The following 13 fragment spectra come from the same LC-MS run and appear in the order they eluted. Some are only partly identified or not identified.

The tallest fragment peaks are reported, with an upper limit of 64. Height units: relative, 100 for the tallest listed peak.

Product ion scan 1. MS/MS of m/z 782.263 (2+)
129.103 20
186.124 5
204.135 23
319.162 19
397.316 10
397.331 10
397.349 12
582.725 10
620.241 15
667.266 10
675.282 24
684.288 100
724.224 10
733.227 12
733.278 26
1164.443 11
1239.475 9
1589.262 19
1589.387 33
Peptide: no reliable match

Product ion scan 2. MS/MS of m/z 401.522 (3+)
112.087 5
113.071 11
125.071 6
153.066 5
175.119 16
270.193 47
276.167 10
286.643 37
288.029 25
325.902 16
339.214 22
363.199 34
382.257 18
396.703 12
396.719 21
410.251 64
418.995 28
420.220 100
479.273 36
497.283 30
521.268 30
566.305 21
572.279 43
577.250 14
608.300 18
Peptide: RLS[+79.9663]ASSTGSTR (probable, 95%)
Elemental formula: C43H80N17O21P | Matched intensity: 58% | Bond coverage: 7 of 10 | Protein match: Breast cancer anti-estrogen resistance protein 1 (BCAR1, P56945)
Fragment ions:
112.087 5 R-NH3 immonium
113.071 11 ?
125.071 6 ?
153.066 5 ?
175.119 16 y1
270.193 47 b2
276.167 10 y2
286.643 37 ?
288.029 25 ?
325.902 16 ?
339.214 22 b3-H3PO4
363.199 34 y3
382.257 18 ?
396.703 12 ?
396.719 21 ?
410.251 64 b4-H3PO4
418.995 28 ?
420.220 100 y4
479.273 36 ?
497.283 30 b5-H3PO4
521.268 30 y5
566.305 21 ?
572.279 43 ?
577.250 14 b5-H2O
608.300 18 y6

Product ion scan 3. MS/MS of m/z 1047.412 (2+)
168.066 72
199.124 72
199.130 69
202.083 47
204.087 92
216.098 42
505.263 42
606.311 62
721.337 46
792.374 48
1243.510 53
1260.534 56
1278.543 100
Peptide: NSDSQSVSS[+79.9663]NTDADTTQEK (possible, 40%); NSDSQSVS[+79.9663]SNTDADTTQEK (possible, 40%); NSDSQSVSSNT[+79.9663]DADTTQEK (unlikely, 5%)
These differ only in where the modification sits.
Protein match: Histone-lysine N-methyltransferase KMT5B (KMT5B, Q4FZB7)
Fragment ions for the first candidate:
168.066 72 ?
199.124 72 ?
199.130 69 ?
202.083 47 b2
204.087 92 ?
216.098 42 SQ internal
505.263 42 y4
606.311 62 y5
721.337 46 y6
792.374 48 y7
1243.510 53 ?
1260.534 56 ?
1278.543 100 y12-H3PO4

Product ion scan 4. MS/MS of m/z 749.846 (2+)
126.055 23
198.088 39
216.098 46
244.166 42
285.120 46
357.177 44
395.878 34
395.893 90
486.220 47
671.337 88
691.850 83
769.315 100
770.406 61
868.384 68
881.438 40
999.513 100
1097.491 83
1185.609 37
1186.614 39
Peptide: QSSVTQVTEQS[+79.9663]PK (probable, 90%)
Elemental formula: C58H100N17O27P | Matched intensity: 72% | Bond coverage: 5 of 12 | Protein match: Zinc finger protein 638 (ZNF638, Q14966)
Fragment ions:
126.055 23 ?
198.088 39 b2-H2O
216.098 46 b2
244.166 42 y2
285.120 46 b3-H2O
357.177 44 ?
395.878 34 ?
395.893 90 ?
486.220 47 b5-NH3
671.337 88 y6-H3PO4
691.850 83 ?
769.315 100 y6
770.406 61 y7-H3PO4
868.384 68 y7
881.438 40 ?
999.513 100 y9-H3PO4
1097.491 83 y9
1185.609 37 y11-H3PO4
1186.614 39 y11-H3PO4+i

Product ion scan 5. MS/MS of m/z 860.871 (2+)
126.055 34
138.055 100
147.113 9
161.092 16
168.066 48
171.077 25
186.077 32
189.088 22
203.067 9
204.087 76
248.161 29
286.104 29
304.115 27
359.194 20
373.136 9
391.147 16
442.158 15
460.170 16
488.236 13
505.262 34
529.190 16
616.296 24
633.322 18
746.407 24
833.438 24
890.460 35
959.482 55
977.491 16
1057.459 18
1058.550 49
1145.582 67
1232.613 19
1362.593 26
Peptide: STDSSSVS[+79.9663]GSLQQETK (confident, 98%)
Elemental formula: C64H110N19O34P | Matched intensity: 63% | Bond coverage: 11 of 15 | Protein match: Caspase activity and apoptosis inhibitor 1 (CAAP1, Q9H8G2)
Fragment ions:
126.055 34 ?
138.055 100 ?
147.113 9 y1
161.092 16 a2
168.066 48 ?
171.077 25 b2-H2O
186.077 32 ?
189.088 22 b2
203.067 9 DS internal
204.087 76 ?
248.161 29 y2
286.104 29 b3-H2O
304.115 27 b3
359.194 20 y3-H2O
373.136 9 b4-H2O
391.147 16 b4
442.158 15 ?
460.170 16 b5-H2O
488.236 13 y4-NH3
505.262 34 y4
529.190 16 ?
616.296 24 y5-NH3
633.322 18 y5
746.407 24 y6
833.438 24 y7
890.460 35 y8
959.482 55 y9-H3PO4
977.491 16 ?
1057.459 18 y9
1058.550 49 y10-H3PO4
1145.582 67 y11-H3PO4
1232.613 19 y12-H3PO4
1362.593 26 ?

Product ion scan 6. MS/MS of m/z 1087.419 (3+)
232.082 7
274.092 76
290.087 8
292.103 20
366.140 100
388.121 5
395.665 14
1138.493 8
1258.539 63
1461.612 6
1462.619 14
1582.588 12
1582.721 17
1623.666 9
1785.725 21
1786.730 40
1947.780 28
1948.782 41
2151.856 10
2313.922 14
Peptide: none found

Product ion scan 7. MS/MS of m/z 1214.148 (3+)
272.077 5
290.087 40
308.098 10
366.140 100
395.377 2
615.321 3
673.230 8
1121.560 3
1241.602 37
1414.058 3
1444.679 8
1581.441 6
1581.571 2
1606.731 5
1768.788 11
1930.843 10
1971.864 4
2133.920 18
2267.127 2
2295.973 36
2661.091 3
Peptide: not identified

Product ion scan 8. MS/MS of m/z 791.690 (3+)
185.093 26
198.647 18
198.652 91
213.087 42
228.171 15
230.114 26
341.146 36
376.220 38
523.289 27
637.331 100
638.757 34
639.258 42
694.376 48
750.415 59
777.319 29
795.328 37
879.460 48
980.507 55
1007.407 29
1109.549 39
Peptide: KVS[+79.9663]PESSPDQEETEINFTQK (likely, 65%); KVSPESS[+79.9663]PDQEETEINFTQK (unlikely, 30%); KVSPES[+79.9663]SPDQEETEINFTQK (unlikely, 5%)
These differ only in where the modification sits.
Protein match: E3 ubiquitin-protein ligase RNF168 (RNF168, Q8IYW5)
Fragment ions for the first candidate:
185.093 26 SP internal
198.647 18 ?
198.652 91 ?
213.087 42 PD internal
228.171 15 b2
230.114 26 TQ internal
341.146 36 PDQ internal
376.220 38 y3
523.289 27 y4
637.331 100 y5
638.757 34 ?
639.258 42 ?
694.376 48 ?
750.415 59 y6
777.319 29 b7-H2O
795.328 37 b7
879.460 48 y7
980.507 55 y8
1007.407 29 b9
1109.549 39 y9

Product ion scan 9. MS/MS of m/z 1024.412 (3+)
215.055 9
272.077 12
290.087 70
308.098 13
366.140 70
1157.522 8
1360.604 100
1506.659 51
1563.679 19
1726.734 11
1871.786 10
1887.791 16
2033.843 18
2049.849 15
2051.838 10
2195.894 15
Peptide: none found

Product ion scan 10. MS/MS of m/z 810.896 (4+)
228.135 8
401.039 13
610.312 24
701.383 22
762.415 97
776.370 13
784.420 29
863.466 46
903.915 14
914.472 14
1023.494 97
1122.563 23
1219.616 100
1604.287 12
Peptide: KVSGTLDT[+79.9663]PEKTVDSQGPTPVC[+57.0215]TPTFLER (likely, 75%); KVSGTLDTPEKT[+79.9663]VDSQGPTPVC[+57.0215]TPTFLER (unlikely, 5%)
These differ only in where the modification sits.
Fragment ions for the first candidate:
228.135 8 b5-H2O(2+)
401.039 13 ?
610.312 24 y10(2+)
701.383 22 b7
762.415 97 y6
776.370 13 b14(2+)
784.420 29 b8-H3PO4
863.466 46 y7
903.915 14 b17-NH3(2+)
914.472 14 ?
1023.494 97 y8
1122.563 23 y9
1219.616 100 y10
1604.287 12 ?

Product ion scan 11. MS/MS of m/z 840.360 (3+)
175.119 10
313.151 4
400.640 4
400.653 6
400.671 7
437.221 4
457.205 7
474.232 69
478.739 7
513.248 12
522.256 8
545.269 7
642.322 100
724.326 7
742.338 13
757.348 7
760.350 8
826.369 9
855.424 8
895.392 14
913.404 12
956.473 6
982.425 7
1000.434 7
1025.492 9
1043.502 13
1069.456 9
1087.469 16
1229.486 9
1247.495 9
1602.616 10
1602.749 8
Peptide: SPGASVSSSLTSLC[+57.0215]SSSS[+79.9663]DPAPSDR (probable, 85%); SPGASVSSSLTSLC[+57.0215]SSS[+79.9663]SDPAPSDR (unlikely, 10%)
These differ only in where the modification sits.
Elemental formula: C96H160N29O46PS | Matched intensity: 72% | Bond coverage: 7 of 24 | Protein match: NHS-like protein 3 (NHSL3, Q9P206)
Fragment ions for the first candidate:
175.119 10 y1
313.151 4 b4
400.640 4 ?
400.653 6 ?
400.671 7 ?
437.221 4 ?
457.205 7 y4-NH3
474.232 69 y4
478.739 7 ?
513.248 12 ?
522.256 8 ?
545.269 7 y5
642.322 100 y6
724.326 7 ?
742.338 13 b9-H2O
757.348 7 y7
760.350 8 b9
826.369 9 y8-H3PO4
855.424 8 b10-H2O
895.392 14 ?
913.404 12 y9-H3PO4
956.473 6 b11-H2O
982.425 7 ?
1000.434 7 y10-H3PO4
1025.492 9 ?
1043.502 13 b12-H2O
1069.456 9 ?
1087.469 16 y11-H3PO4
1229.486 9 ?
1247.495 9 y12-H3PO4
1602.616 10 ?
1602.749 8 ?

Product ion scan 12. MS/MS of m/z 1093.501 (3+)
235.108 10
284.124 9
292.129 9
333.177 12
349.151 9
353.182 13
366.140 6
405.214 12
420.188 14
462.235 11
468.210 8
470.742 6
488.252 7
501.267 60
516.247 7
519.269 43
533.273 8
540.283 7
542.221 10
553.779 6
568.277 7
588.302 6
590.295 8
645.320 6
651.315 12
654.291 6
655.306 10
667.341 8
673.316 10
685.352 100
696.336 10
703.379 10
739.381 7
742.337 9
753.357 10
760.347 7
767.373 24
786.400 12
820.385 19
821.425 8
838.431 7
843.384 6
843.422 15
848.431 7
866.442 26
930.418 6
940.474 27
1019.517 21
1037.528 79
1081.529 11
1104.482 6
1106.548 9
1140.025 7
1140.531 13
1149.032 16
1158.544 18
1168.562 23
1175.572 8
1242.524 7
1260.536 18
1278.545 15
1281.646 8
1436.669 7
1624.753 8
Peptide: AYLGYQAVPSGSSGSLSTSSSSS[+79.9663]PPGTPSPADAK (likely, 75%)
Fragment ions:
235.108 10 b2
284.124 9 PAD internal
292.129 9 YQ internal
333.177 12 y3
349.151 9 GYQ internal
353.182 13 PPGT internal
366.140 6 ?
405.214 12 b4
420.188 14 GYQA internal
462.235 11 LGYQ internal
468.210 8 PSPAD internal
470.742 6 y10(2+)
488.252 7 ?
501.267 60 y5
516.247 7 ?
519.269 43 y11(2+)
533.273 8 ?
540.283 7 a5
542.221 10 ?
553.779 6 y12-H3PO4(2+)
568.277 7 b5
588.302 6 y6
590.295 8 ?
645.320 6 ?
651.315 12 ?
654.291 6 ?
655.306 10 ?
667.341 8 y7-H2O
673.316 10 ?
685.352 100 y7
696.336 10 b6
703.379 10 ?
739.381 7 a7
742.337 9 ?
753.357 10 ?
760.347 7 ?
767.373 24 b7
786.400 12 y8
820.385 19 ?
821.425 8 ?
838.431 7 ?
843.384 6 ?
843.422 15 y9
848.431 7 b8-H2O
866.442 26 b8
930.418 6 ?
940.474 27 y10
1019.517 21 y11-H2O
1037.528 79 y11
1081.529 11 ?
1104.482 6 ?
1106.548 9 y12-H3PO4
1140.025 7 ?
1140.531 13 ?
1149.032 16 ?
1158.544 18 ?
1168.562 23 ?
1175.572 8 ?
1242.524 7 ?
1260.536 18 ?
1278.545 15 ?
1281.646 8 ?
1436.669 7 ?
1624.753 8 ?

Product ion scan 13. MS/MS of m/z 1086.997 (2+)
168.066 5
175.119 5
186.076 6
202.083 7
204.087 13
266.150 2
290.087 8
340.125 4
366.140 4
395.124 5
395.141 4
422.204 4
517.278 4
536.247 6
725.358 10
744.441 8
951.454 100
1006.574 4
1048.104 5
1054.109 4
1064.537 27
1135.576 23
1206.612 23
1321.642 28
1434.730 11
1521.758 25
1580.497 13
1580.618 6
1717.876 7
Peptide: NSSS[+79.9663]PVSLDAALPESSNVYR (likely, 70%); NSS[+79.9663]SPVSLDAALPESSNVYR (unlikely, 25%)
These differ only in where the modification sits.
Protein match: Ubiquitin carboxyl-terminal hydrolase 54 (USP54, Q70EL1)
Fragment ions for the first candidate:
168.066 5 ?
175.119 5 y1
186.076 6 ?
202.083 7 b2
204.087 13 ?
266.150 2 ?
290.087 8 ?
340.125 4 ?
366.140 4 ?
395.124 5 ?
395.141 4 ?
422.204 4 ?
517.278 4 ?
536.247 6 ?
725.358 10 y6
744.441 8 ?
951.454 100 y8
1006.574 4 ?
1048.104 5 ?
1054.109 4 ?
1064.537 27 y9
1135.576 23 y10
1206.612 23 y11
1321.642 28 y12
1434.730 11 y13
1521.758 25 y14
1580.497 13 ?
1580.618 6 ?
1717.876 7 y16

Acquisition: Sample species: Homo sapiens. Experimental condition: strain: U2OS; material: cells; genotype: stable HA-RelA expression; treatment: etoposide; dose: 50 µM; time: 30 min; medium: DMEM with 10% FBS; extract: anti-HA RelA immunoprecipitation, TiO2 phosphopeptide enrichment. The protease used was trypsin. Peptides were fragmented with HCD and the spectra were recorded on Q Exactive HF.